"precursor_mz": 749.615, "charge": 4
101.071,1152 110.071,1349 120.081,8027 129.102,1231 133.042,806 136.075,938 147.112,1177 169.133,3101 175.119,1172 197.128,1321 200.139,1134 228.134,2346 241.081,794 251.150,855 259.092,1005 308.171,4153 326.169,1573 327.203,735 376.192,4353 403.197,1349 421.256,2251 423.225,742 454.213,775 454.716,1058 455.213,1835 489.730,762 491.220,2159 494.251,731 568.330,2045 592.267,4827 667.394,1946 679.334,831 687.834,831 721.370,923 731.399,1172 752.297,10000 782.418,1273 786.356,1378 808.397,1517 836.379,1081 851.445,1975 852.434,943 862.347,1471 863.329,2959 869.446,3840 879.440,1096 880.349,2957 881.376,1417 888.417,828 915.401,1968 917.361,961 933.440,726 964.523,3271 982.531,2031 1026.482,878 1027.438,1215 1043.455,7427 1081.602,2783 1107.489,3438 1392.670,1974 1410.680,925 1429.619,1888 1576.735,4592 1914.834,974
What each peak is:
175.119: y1
376.192: y3
491.220: y4
592.267: y5
752.297: y6
880.349: y7
1429.619: y12
1914.834: y16
308.171: b3
421.256: b4
568.330: b5
667.394: b6
782.418: b7
869.446: b8
982.531: b9
1081.602: b10
862.347: y7-H2O
863.329: y7-NH3
851.445: b8-H2O
964.523: b9-H2O
251.150: int(HL)
327.203: int(LVN)
403.197: int(PSFA)
101.071: immonium Q
110.071: immonium H
120.081: immonium F
133.042: immonium C(cam)
Assignment: AVHLFVDSLVNQDKPSFAFQC(cam)TDSNR
Confidence: 99%
Formula: C131H199N37O42S | Monoisotopic mass: 2994.4294 Da | Backbone bonds with an ion: 15 of 25 | Order not shown by the fragments: A1-H3, N11-K14, P15-F19, S24-N25

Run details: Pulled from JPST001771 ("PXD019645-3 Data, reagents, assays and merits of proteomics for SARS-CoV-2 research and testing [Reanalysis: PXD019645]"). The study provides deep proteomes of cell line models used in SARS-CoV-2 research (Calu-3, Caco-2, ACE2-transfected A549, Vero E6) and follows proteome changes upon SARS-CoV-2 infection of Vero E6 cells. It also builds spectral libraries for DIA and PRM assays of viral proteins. Enzyme: trypsin. The measurements were made on Orbitrap Fusion Lumos.